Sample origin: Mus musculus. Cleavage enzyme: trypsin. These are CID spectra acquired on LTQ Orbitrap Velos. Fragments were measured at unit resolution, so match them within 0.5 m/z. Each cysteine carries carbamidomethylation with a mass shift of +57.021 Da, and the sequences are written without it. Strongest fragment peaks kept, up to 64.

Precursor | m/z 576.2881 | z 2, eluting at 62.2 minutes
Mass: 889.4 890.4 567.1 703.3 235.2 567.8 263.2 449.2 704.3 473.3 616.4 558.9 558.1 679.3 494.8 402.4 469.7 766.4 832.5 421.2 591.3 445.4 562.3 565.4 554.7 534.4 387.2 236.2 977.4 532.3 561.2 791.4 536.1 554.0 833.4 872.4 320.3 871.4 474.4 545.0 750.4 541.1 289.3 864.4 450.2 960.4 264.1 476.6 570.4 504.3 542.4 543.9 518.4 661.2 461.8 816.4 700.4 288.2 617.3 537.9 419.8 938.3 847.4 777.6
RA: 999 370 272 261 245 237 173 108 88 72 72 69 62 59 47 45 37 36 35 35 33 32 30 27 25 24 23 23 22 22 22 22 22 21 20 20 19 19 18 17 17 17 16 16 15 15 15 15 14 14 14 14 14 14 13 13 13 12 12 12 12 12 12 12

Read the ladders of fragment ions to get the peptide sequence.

The uncharged mass of the precursor at m/z 576.2881 (2+) is 1150.562 Da.

Take water plus a proton (19.018) as the start and read the y series from the C-terminus:
y? 402.4: +383.4 = a stretch that the mass alone does not identify
y? 473.3: +70.9 = A
y? 616.4: +143.1 = a stretch that the mass alone does not identify
y? 703.3: +86.9 = S
y? 832.5: +129.2 = E
y? 889.4: +56.9 = G
From the final y ion to the whole peptide (MH+): 262.2 = a gap that may be D + F, or D + M(+15.99), or M + M, or V + Y (this step gives no order)

We read the b series from the N-terminus, starting from a proton (1.007):
b2 263.2: +262.2 = a gap that may be D + F, or D + M(+15.99), or M + M, or V + Y (this step gives no order)
b? 449.2: +186.0 = a gap that may be W, or A + D, or E + G, or S + V (this step gives no order)
b? 536.1: +86.9 = S
b? 679.3: +143.2 = a stretch that the mass alone does not identify
b? 977.4: +298.1 = a stretch that the mass alone does not identify
Taking water and the last b ion from MH+ leaves 156.2 = R

b 977.4 plus y 402.4 differs from the neutral mass plus two protons by 227.2 = a gap that may be A + R, or K/Q + V, or L/I + N (this step gives no order)

These steps get as far as [262.2 Da]GES[143.2 Da]A[227.2 Da]R, leaving the gaps open.

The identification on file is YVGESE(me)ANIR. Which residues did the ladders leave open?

262.2: YV, 262.132 by calculation
143.2: E(me), 143.058 by calculation
227.2: NI, 227.127 by calculation
The whole peptide comes to 1150.562 Da, against 1150.562 measured.

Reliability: high
Labelled peaks:
- 235.2: a2
- 263.2: b2
- 402.4: y3
- 421.2: a4
- 445.4: y8²⁺
- 449.2: b4
- 450.2: b4+i
- 473.3: y4
- 474.4: y4+i
- 494.8: y9²⁺
- 536.1: b5
- 567.1: precursor-H2O²⁺
- 616.4: y5
- 617.3: y5+i
- 679.3: b6
- 703.3: y6
- 704.3: y6+i
- 832.5: y7
- 833.4: y7+i
- 889.4: y8
- 890.4: y8+i
- 977.4: b9